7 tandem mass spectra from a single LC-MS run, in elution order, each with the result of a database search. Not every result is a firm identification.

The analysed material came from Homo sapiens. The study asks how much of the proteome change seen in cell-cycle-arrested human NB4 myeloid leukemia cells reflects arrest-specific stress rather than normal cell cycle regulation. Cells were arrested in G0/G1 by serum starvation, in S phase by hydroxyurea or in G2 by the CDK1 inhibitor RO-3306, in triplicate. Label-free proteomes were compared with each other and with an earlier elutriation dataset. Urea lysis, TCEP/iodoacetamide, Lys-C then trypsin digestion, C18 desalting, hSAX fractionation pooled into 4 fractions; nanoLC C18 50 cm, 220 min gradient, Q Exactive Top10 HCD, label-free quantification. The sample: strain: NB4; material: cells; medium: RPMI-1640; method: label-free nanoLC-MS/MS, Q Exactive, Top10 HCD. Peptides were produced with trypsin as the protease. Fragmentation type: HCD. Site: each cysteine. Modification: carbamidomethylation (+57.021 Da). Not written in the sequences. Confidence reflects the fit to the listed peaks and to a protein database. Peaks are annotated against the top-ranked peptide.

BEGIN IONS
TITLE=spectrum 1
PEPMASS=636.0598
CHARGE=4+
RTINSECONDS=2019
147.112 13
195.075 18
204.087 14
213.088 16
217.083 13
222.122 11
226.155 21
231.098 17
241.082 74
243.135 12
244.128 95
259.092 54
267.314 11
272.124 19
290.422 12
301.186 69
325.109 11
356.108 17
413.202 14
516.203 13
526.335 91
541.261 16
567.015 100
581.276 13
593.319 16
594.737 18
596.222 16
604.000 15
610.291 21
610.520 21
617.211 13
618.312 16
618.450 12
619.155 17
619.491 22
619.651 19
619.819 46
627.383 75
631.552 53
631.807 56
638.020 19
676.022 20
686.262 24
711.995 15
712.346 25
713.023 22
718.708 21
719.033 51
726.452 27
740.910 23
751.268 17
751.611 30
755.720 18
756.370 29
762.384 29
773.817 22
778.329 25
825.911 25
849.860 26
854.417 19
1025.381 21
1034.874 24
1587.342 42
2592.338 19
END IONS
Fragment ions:
y1+: 147.112
a2+: 231.098
b2-H2O+: 241.082
b2+: 259.092
y3+: 301.186
y5+: 526.335
int(PGKEE): 541.261
y6+: 627.383
parent-H2O++++: 631.552
parent-NH3++++: 631.807
y20+++: 718.708
y7+: 726.452
y14++: 740.910
b15-H2O++: 849.860
What it could be:
#1 EEEEDTAEKPGKEEDVVTPKPGK - 90%
Neutral mass: 2540.210 Da

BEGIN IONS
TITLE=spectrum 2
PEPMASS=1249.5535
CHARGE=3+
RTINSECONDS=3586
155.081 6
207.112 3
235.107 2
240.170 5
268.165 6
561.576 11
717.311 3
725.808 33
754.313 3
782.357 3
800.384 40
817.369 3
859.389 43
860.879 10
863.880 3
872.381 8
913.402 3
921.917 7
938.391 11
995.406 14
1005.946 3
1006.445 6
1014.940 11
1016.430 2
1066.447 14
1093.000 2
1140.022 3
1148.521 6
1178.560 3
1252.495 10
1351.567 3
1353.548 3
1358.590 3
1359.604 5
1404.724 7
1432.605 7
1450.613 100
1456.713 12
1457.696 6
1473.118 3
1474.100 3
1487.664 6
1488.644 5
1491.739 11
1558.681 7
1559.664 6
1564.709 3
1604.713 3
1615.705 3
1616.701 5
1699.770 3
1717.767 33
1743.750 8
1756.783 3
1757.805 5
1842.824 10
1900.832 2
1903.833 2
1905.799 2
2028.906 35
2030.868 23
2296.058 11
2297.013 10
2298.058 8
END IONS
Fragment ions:
int(PG): 155.081
a2+: 207.112
b2+: 235.107
int(PGI): 268.165
y15++: 725.808
y7+: 754.313
y16++: 782.357
y18++: 859.389
b17-NH3++: 863.880
b17++: 872.381
b18-NH3++: 913.402
b18++: 921.917
y9+: 938.391
y10+: 995.406
b20-H2O++: 1005.946
b20-NH3++: 1006.445
b20++: 1014.940
y11+: 1066.447
b23-NH3++: 1140.022
b23++: 1148.521
y13+: 1252.495
y14+: 1353.548
b13+: 1358.590
b13+ iso1: 1359.604
y15-H2O+: 1432.605
y15+: 1450.613
b14+: 1487.664
b15+: 1558.681
b16+: 1615.705
b16+ iso1: 1616.701
y18-H2O+: 1699.770
y18+: 1717.767
b17+: 1743.750
b18+: 1842.824
y20+: 1903.833
b20+: 2028.906
b23+: 2296.058
What it could be:
#1 AYTGFSSNSERGTEAGQVGEPGIPTGEAGPSCSSASDK selected as M+1 - 90%
Neutral mass: 3745.639 Da (M+1 peak)

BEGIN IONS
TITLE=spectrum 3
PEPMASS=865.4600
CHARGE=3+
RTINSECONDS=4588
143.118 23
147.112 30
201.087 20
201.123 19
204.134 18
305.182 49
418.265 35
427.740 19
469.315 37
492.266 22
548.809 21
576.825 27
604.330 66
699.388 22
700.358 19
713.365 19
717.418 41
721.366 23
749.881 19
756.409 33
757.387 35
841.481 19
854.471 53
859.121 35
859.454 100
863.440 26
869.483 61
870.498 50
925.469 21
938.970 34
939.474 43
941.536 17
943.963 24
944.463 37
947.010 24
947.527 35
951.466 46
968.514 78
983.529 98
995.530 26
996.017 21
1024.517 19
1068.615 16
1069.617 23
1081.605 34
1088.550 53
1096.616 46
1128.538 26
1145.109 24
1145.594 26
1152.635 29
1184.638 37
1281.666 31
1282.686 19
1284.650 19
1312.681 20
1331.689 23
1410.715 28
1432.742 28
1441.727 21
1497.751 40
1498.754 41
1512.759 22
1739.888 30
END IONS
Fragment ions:
y1+: 147.112
int(EA): 201.087
y4-NH3++: 201.123
y3+: 305.182
y4+: 418.265
y8++: 427.740
b9++: 492.266
b10++: 548.809
y11++: 576.825
y6+: 604.330
y7+: 717.418
b13++: 721.366
y8+: 854.471
parent-H2O+++: 859.121
parent-NH3+++: 859.454
b8+: 869.483
b17++: 938.970
y18-NH3++: 939.474
y9+: 968.514
b9+: 983.529
b18++: 995.530
a10+: 1068.615
a10+ iso1: 1069.617
y10+: 1081.605
b20++: 1088.550
b10+: 1096.616
y11+: 1152.635
y12+: 1281.666
b12+: 1312.681
y13+: 1410.715
b13+: 1441.727
y14+: 1497.751
y14+ iso1: 1498.754
b14+: 1512.759
b16+: 1739.888
What it could be:
#1 IRAQTEGINISEEALNHLGEIGTK selected as M+1 - 90%
Neutral mass: 2593.358 Da (M+1 peak)

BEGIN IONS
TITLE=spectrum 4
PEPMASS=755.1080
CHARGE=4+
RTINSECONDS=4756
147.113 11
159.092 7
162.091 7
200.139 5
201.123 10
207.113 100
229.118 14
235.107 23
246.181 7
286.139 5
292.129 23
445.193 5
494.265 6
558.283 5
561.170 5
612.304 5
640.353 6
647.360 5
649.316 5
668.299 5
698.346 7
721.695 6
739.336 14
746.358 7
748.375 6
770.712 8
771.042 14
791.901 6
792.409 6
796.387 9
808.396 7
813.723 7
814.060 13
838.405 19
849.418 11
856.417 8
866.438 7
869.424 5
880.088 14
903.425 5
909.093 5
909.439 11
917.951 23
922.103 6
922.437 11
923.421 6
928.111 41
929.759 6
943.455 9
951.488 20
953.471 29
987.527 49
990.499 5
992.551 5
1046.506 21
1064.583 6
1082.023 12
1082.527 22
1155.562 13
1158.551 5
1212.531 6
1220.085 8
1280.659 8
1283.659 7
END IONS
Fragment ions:
y1+: 147.113
imm(W): 159.092
int(SI): 201.123
a2+: 207.113
b2+: 235.107
y2+: 246.181
b3+: 292.129
y16+++: 612.304
y11++: 640.353
y19+++: 721.695
y20+++: 770.712
y20+++ iso1: 771.042
y14++: 791.901
y14++ iso1: 792.409
y21+++: 813.723
y21+++ iso1: 814.060
y15++: 849.418
y22+++: 856.417
y23+++: 880.088
y24+++: 909.093
y16-NH3++: 909.439
y16++: 917.951
y25+++: 928.111
y17++: 953.471
y18++: 1046.506
y19++: 1082.023
y19++ iso1: 1082.527
y20++: 1155.562
y21++: 1220.085
What it could be:
#1 SFGSAQEFAWAHDSSEYAIRESNSIVK selected as M+1 - 90%
Neutral mass: 3016.403 Da (M+1 peak)

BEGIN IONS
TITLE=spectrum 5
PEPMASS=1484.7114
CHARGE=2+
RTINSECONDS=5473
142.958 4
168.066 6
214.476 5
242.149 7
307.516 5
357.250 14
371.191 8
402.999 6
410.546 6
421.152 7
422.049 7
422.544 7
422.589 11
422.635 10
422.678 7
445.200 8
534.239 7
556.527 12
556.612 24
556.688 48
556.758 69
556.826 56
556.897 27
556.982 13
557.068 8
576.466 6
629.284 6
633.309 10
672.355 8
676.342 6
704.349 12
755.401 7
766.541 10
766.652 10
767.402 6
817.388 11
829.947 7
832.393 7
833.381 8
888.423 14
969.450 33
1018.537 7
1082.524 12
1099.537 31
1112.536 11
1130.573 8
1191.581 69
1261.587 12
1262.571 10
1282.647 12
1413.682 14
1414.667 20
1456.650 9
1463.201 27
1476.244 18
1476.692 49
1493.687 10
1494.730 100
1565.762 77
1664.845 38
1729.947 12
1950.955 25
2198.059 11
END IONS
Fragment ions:
b2+: 242.149
y3+: 357.250
b3+: 371.191
int(PYC): 421.152
int(PYCI): 534.239
int(PYCIV): 633.309
y6+: 672.355
int(PYCIVA): 704.349
y7+: 832.393
y8+: 969.450
y9+: 1082.524
y19++: 1099.537
y21++: 1191.581
y11+: 1282.647
y25++: 1413.682
y13+: 1494.730
y14+: 1565.762
y15+: 1664.845
y19+: 2198.059
What it could be:
#1 (carb)-VVETDPSPYCIVAPDTVIHCEGEPIK - 99%
Neutral mass: 2967.408 Da

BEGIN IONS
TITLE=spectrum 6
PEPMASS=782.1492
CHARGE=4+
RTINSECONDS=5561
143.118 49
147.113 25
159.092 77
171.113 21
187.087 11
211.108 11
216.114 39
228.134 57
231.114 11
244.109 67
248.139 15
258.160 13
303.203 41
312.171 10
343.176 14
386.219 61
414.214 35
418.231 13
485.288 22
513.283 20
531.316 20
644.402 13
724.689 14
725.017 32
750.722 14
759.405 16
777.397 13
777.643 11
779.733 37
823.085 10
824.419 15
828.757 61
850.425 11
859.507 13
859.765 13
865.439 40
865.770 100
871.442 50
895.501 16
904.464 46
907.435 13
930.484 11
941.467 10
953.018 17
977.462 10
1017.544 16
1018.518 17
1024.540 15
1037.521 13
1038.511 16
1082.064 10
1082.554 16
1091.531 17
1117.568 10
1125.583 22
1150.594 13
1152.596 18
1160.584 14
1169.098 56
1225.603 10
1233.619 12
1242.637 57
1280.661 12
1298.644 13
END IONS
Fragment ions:
a2+: 143.118
y1+: 147.113
imm(W): 159.092
b2+: 171.113
int(GW-CO): 216.114
b3+: 228.134
int(GW): 244.109
y3+: 303.203
int(GWV): 343.176
a4+: 386.219
b4+: 414.214
y4+: 418.231
a5+: 485.288
b5+: 513.283
y5+: 531.316
y6+: 644.402
y20+++: 750.722
parent-H2O++++: 777.397
parent-NH3++++: 777.643
y21+++: 779.733
y22+++: 828.757
b23+++: 865.439
b23+++ iso1: 865.770
y23+++: 871.442
y8+: 895.501
y24+++: 904.464
b25+++: 941.467
y17++: 953.018
y18++: 1017.544
y9+: 1024.540
y19++: 1082.064
y20++: 1125.583
y10+: 1152.596
y21-NH3++: 1160.584
y21++: 1169.098
y22-H2O++: 1233.619
y22++: 1242.637
y11+: 1280.661
What it could be:
#1 GLGWVQFSSEEGLRNALQQENHIIDGVK selected as M+1 - 80%
#2 GLGWVQ(deam)FSSEEGLRNALQQENHIIDGVK - 5%
Either deamidation, or the instrument picked a heavier isotope.
Neutral mass: 3124.568 Da (M+1 peak)

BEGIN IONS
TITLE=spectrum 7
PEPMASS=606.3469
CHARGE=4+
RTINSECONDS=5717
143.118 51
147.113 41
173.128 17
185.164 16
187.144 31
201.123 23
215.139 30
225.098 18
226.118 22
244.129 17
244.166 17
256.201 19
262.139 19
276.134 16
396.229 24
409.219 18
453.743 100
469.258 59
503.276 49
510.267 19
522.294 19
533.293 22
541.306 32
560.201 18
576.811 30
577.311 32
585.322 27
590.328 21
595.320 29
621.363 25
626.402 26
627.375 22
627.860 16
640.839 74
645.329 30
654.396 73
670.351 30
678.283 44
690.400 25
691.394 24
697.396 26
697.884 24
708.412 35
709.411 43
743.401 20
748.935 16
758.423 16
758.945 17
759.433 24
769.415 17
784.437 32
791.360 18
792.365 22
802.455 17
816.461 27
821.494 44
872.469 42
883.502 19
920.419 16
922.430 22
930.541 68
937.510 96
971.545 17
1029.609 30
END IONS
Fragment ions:
y1+: 147.113
y2-H2O+: 244.129
y2+: 262.139
b7++: 396.229
b8++: 453.743
b9++: 503.276
b5+: 541.306
b10++: 576.811
b10++ iso1: 577.311
y16+++: 590.328
a6+: 626.402
b11++: 640.839
b6+: 654.396
y13++: 709.411
y14++: 758.945
y15++: 816.461
y9+: 930.541
y10+: 1029.609
What it could be:
#1 DRVGLIHDVFQLVGAGRLTLDK - 99%
Neutral mass: 2421.358 Da